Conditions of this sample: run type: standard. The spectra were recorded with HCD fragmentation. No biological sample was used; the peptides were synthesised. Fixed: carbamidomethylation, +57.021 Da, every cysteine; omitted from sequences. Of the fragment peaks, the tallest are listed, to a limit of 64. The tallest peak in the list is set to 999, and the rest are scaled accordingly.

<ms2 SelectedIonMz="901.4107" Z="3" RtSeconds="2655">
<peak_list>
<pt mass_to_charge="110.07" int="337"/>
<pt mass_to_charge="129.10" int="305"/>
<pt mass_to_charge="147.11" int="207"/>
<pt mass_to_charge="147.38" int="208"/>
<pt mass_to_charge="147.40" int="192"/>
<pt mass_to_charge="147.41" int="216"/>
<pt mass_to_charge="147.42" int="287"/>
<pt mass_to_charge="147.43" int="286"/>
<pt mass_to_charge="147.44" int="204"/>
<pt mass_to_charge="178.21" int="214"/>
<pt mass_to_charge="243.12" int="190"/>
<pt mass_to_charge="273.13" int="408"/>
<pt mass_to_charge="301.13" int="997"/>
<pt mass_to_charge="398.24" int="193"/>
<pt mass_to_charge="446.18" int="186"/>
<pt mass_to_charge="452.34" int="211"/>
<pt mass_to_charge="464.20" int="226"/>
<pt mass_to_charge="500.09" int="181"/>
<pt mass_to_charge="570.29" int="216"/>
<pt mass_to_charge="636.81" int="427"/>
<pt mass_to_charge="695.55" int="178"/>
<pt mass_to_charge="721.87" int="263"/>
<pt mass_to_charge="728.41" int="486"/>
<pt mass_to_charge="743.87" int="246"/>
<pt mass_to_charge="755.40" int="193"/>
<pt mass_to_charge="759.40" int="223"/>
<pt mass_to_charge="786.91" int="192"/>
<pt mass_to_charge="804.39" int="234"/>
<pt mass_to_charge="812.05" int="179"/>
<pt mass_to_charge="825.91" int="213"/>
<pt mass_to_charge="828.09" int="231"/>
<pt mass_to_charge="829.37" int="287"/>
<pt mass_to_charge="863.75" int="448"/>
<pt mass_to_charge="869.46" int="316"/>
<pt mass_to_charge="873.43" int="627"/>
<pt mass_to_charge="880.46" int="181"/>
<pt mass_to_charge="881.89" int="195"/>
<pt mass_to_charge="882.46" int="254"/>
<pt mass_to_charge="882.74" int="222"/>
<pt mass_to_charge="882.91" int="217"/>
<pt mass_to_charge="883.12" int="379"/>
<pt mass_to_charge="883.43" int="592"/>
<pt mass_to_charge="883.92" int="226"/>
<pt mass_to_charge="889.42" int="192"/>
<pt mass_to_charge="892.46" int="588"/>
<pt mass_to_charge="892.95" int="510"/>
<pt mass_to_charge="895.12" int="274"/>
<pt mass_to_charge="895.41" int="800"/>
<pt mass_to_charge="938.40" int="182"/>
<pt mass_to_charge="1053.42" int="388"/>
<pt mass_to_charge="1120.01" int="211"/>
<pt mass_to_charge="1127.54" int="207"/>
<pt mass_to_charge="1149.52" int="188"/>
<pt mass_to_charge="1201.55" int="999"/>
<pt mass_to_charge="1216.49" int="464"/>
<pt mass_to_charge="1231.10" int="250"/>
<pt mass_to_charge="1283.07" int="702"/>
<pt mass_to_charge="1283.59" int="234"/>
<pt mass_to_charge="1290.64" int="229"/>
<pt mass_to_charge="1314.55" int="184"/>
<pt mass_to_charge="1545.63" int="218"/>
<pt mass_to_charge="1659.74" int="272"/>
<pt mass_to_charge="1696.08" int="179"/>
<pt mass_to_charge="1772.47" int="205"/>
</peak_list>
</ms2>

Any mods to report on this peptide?
No.

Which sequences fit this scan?
HYYAFFSKLDLTYDETTSDEEK
Conf.: 99%

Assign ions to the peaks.
147.11 = y1 +K | 938.40 = y8 | 1053.42 = y9 +D | 1216.49 = y10 +Y | 1545.63 = y13 +DLT | 1120.01 = y19(2+) | 1201.55 = y20(2+) +Y | 1283.07 = y21(2+) +Y | 301.13 = b2 +HY | 464.20 = b3 +Y | 829.37 = b6 +AFF | 636.81 = b10(2+) | 743.87 = b12(2+) +LT | 882.91 = b14(2+) +YD | 1149.52 = b19(2+) | 129.10 = y1-H2O | 446.18 = b3-H2O | 570.29 = b9-H2O(2+) | 273.13 = a2 | 895.41 = precursor-H2O(3+) | 110.07 = Imm-H

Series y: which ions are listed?
y1, y8, y9, y10, y13, y19, y20 and y21.